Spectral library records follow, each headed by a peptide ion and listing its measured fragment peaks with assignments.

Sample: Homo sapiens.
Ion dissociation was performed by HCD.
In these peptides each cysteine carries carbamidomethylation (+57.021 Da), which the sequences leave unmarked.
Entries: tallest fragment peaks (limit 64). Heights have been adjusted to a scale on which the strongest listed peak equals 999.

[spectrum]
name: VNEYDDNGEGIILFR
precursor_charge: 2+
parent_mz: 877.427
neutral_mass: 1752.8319
	848.453, 999
	1248.615, 779 "y11"
	548.356, 753 "y4"
	343.161, 655 "b3"
	435.271, 624 "y3"
	1411.687, 601 "y12"
	214.119, 594 "b2"
	904.525, 561 "y8"
	718.461, 510 "y6"
	1133.595, 474 "y10"
	322.187, 390 "y2"
	120.081, 333 "immonium F"
	1018.564, 321 "y9"
	129.102, 283
	244.092, 280 "int NE"
	1134.582, 264
	175.118, 259 "y1"
	233.164, 238
	928.474, 229
	461.202, 198
	136.076, 124 "immonium Y"
	315.165, 110 "a3"
	197.091, 103 "b2-NH3"
	226.080, 102 "int NE-H2O"
	1540.733, 102 "y13"
	390.127, 98
	1250.634, 97
	326.133, 97 "b3-NH3"
	847.431, 97
	407.157, 94 "int NEY"
	169.097, 91
	1539.258, 88
	226.118, 87
	661.434, 86 "y5"
	310.176, 84
	216.097, 84 "int NE-CO"
	1665.690, 79
	1237.158, 73
	953.396, 71
	362.134, 71
	327.132, 70
	522.186, 67 "int NEYD"
	839.907, 64
	1085.766, 64
	413.129, 63
	469.991, 61
	445.276, 59
	558.499, 59
	251.150, 58
	369.916, 50
	260.435, 50
	374.825, 48
	322.153, 47
	240.096, 44
	322.873, 43
	163.841, 41
	110.071, 39
	177.831, 39
	174.969, 38
	130.086, 34
	119.764, 32
	123.099, 31
	120.087, 30
	119.772, 29
Probability: 99%

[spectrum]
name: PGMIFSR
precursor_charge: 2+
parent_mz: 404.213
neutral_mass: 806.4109
	710.368, 999 "y6"
	155.082, 543 "b2"
	522.305, 463 "y4"
	653.347, 418 "y5"
	409.221, 400 "y3"
	286.123, 282 "b3"
	175.120, 157 "y1"
	127.087, 143 "a2"
	120.081, 134 "immonium F"
	371.214, 109 "a4"
	262.151, 84 "y2"
	129.103, 80
	136.076, 65
	399.210, 48 "b4"
	258.128, 29 "a3"
	678.388, 27
	579.327, 27
	392.196, 25 "y3-NH3"
	203.122, 25
	219.150, 24
	245.126, 23 "y2-NH3"
	562.297, 22
	560.294, 20
	235.120, 19
	110.072, 19
	217.138, 19
	201.123, 16
	116.071, 16
	657.746, 15
	450.287, 15
	566.320, 15
	709.372, 14
	272.173, 14
	374.183, 14
	675.334, 14
	231.115, 14
	147.114, 14
	233.166, 13
	149.024, 13
	303.217, 13
	229.120, 13
	244.167, 13
	166.061, 12
	158.092, 12 "y1-NH3"
	230.932, 11
	349.454, 11
	143.118, 11
Probability: 99%

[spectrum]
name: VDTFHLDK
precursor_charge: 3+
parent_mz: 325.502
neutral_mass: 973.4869
	120.081, 999 "immonium F"
	189.087, 963 "int DT-CO"
	512.282, 961 "y4"
	110.071, 803 "immonium H"
	659.350, 773 "y5"
	144.065, 753
	375.223, 722 "y3"
	147.113, 697 "y1"
	251.150, 664 "int HL"
	221.128, 631 "int TF-CO"
	285.134, 575 "int FH"
	130.086, 573 "y1-NH3"
	262.139, 568 "y2"
	256.014, 549
	129.102, 530 "y1-H2O"
	213.992, 494
	380.702, 409 "y6++"
	330.179, 399 "y5++"
	438.216, 394 "y7++"
	223.155, 333 "int HL-CO"
	217.081, 329 "int DT"
	366.177, 326 "int HLD"
	266.976, 321
	398.218, 293 "int FHL"
	256.645, 281 "y4++"
	169.097, 243
	308.987, 243
	501.207, 209 "int DTFH"
	386.180, 199 "int TFH"
	232.003, 196
	187.107, 185 "a2"
	614.291, 183
	429.211, 181 "y7-H2O++"
	241.999, 174
	348.166, 171
	729.318, 168
	256.997, 159
	174.992, 159
	171.076, 158
	126.055, 154
	257.140, 145 "int FH-CO"
	494.274, 141 "y4-H2O"
	268.108, 135
	199.071, 135 "int DT-H2O"
	230.011, 130
	384.186, 125
	215.103, 116 "b2"
	513.239, 115
	429.705, 113 "y7-NH3++"
	264.979, 109
	473.213, 100
	176.584, 88
	347.203, 88
	249.122, 87 "int TF"
	371.699, 86 "y6-H2O++"
	284.009, 82
	272.171, 78
	175.119, 71
	368.174, 69 "int TFH-H2O"
	385.694, 69
	433.253, 68
	226.118, 65
	241.003, 64
	483.201, 62
Probability: 99%

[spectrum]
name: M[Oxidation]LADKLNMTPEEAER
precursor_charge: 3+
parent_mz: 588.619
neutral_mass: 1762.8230
	730.342, 999 "y6"
	233.133, 216 "a2"
	365.673, 210 "y6++"
	504.246, 154 "y4"
	752.367, 136 "y13++"
	169.135, 125
	633.291, 120 "y5"
	831.400, 114 "y7"
	175.120, 62 "y1"
	1076.485, 57 "y9"
	590.307, 54
	129.104, 52
	375.202, 51 "y3"
	261.129, 44 "b2"
	429.238, 37
	227.105, 34 "int PE"
	671.351, 34 "b6-NH3"
	568.291, 34
	428.253, 34 "int LADK"
	963.294, 33
	813.901, 33
	743.365, 32 "y13-H2O++"
	854.983, 31
	621.838, 30
	416.201, 29 "y7++"
	548.029, 28
	356.150, 28 "int PEE"
	467.235, 28 "b8++"
	393.198, 27 "b7-NH3++"
	274.712, 26
	141.104, 21
	211.312, 19
	187.008, 19
	145.094, 18
	140.559, 16
	130.033, 15
Probability: 99%